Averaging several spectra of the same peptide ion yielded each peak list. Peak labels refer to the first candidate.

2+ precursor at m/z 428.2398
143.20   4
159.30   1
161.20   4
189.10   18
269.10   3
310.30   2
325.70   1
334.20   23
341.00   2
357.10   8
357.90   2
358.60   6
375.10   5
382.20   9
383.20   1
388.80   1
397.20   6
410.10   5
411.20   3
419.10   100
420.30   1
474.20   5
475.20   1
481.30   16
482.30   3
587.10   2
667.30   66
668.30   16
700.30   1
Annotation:
  189.10 b(2)
  269.10 y(2)
  334.20 y(5)++
  357.10 b(3)-H2O
  375.10 b(3)
  382.20 y(3)
  383.20 y(3) M+1
  419.10 parent-H2O++
  474.20 b(4)
  475.20 b(4) M+1
  481.30 y(4)
  482.30 y(4) M+1
  667.30 y(5)
  668.30 y(5) M+1
Peptide: STWVILH, probability 0.99
Modifications: none; Elemental formula: C41H62N10O10; Share of listed intensity explained: 87%; Bond coverage: 4 of 6; From protein: Cytochrome b5 (Cyb5a, P00173); Location: 25-31

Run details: Species: Rattus norvegicus. MS/MS fragmentation: CID. MS2 resolution: low (0.5 m/z tolerance).